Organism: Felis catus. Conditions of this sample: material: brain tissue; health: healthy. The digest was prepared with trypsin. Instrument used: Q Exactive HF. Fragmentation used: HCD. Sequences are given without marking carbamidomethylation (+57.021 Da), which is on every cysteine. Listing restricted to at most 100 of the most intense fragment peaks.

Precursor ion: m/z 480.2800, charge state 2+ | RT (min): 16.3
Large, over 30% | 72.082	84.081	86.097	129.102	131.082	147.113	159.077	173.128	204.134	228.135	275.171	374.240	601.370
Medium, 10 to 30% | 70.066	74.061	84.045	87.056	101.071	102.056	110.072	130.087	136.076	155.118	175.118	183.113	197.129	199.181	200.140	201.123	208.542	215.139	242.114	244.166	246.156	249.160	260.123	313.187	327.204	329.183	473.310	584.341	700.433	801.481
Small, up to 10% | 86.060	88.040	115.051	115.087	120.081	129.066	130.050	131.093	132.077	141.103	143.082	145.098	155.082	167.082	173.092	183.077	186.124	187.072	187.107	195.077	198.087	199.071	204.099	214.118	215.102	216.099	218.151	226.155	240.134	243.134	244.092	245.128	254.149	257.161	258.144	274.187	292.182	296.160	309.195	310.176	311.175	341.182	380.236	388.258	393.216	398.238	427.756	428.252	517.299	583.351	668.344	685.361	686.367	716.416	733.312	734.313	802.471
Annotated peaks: 147.113 (y1), 204.134 (y2), 275.171 (y3), 374.240 (y4), 473.310 (y5), 601.370 (y6), 700.433 (y7), 801.481 (y8), 159.077 (b2), 260.123 (b3), 129.102 (y1-H2O), 130.087 (y1-NH3), 186.124 (y2-H2O), 187.107 (y2-NH3), 257.161 (y3-H2O), 258.144 (y3-NH3), 584.341 (y6-NH3), 427.756 (y9-H2O++), 428.252 (y9-NH3++), 242.114 (b3-H2O), 341.182 (b4-H2O), 131.082 (a2), 228.135 (int VAG), 327.204 (int VQV), 329.183 (int TVQ), 398.238 (int QVVA), 72.082 (imm(V)), 74.061 (imm(T)), 84.045 (imm(Q-NH3)), 84.081 (imm(K-NH3)), 101.071 (imm(Q))
Likeliest peptide: SATVQVVAGK (0.99)
Modifications: none
Chemical formula: C41H74N12O14
Mass error: +0.7 ppm
Protein's organism: Felis catus
Observed mass: 958.545 Da